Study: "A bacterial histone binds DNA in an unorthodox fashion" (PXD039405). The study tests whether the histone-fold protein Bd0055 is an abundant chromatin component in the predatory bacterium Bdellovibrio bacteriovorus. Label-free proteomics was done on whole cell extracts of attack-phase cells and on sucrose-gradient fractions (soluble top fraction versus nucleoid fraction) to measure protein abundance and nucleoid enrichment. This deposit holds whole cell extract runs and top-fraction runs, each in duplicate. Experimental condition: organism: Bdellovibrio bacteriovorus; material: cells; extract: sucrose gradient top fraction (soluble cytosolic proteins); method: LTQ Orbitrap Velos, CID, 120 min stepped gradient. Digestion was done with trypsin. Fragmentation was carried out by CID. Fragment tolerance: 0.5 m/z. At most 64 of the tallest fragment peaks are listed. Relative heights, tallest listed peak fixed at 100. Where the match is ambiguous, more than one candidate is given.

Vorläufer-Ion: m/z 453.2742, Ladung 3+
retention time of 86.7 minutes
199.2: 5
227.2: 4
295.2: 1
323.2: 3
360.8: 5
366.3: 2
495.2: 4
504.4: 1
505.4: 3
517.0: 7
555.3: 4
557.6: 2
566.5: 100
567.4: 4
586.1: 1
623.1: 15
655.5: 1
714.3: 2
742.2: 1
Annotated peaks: 505.4: y5 | 517.0: y9 2+ | 566.5: y10 2+ | 623.1: y11 2+ | 227.2: b2 | 555.3: b5 | 199.2: a2
Peptide candidates:
1) LLVNDLK[+57.0215]TLGSK: unlikely, 35%